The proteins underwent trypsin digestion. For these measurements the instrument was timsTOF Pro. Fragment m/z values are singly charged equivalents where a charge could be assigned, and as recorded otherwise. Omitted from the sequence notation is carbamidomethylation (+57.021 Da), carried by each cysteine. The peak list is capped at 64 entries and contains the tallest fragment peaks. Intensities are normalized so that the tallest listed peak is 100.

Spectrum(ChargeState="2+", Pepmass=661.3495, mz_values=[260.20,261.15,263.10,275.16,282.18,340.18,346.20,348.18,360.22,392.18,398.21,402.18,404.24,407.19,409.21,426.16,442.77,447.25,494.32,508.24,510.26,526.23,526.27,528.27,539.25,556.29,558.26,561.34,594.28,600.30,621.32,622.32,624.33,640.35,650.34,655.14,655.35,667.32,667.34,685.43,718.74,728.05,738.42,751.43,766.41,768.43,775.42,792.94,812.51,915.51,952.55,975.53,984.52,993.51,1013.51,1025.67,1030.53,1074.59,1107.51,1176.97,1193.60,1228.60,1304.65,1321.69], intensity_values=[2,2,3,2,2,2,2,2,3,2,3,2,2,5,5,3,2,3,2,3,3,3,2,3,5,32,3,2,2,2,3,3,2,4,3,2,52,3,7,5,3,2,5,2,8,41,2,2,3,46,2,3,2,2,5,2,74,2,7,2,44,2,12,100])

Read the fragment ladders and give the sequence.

Precursor at m/z 661.3495 and 2+, hence neutral mass 1320.684 Da.

The y series is read from the C-terminus and starts from water plus a proton (19.018):
y? 409.21: +390.19 = a gap (residues unknown)
y? 556.29: +147.08 = F
y? 655.35: +99.06 = V
y? 768.43: +113.08 = L/I
y? 915.51: +147.08 = F
y? 1030.53: +115.02 = D
y? 1193.60: +163.07 = Y
Taking the last y ion from MH+ leaves 128.09 = K

b series, N-terminal residue first, counted from a proton (1.007):
b? 407.19: +406.18 = a gap (residues unknown)
b? 667.34: +260.15 = a gap (could be F + L/I, in either order)
b? 766.41: +99.07 = V
b? 984.52: +218.11 = a gap (could be A + F, in either order)
Between the last b ion and the whole peptide (MH+ - H2O): 319.16 = a gap (could be R + Y, in either order)

Joining the ladders at b 984.52 and y 409.21: 71.03 = A

Reading, N- to C-terminus: KYDFLVFA[319.16 Da] (unresolved stretches are given as masses). Each L may be isoleucine.

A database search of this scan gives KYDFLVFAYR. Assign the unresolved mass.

YR accounts for the 319.16 gap (calc. 319.164).
Calculated mass 1320.687 Da; observed 1320.684 Da.

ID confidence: 0.99
Matched peaks: 263.10 int(DF); 407.19 b3; 409.21 y3; 539.25 int(YDFL); 556.29 y4; 655.35 y5; 667.34 b5; 738.42 a6; 766.41 b6; 768.43 y6; 915.51 y7; 984.52 b8; 1013.51 y8-NH3; 1030.53 y8; 1193.60 y9; 1321.69 precursor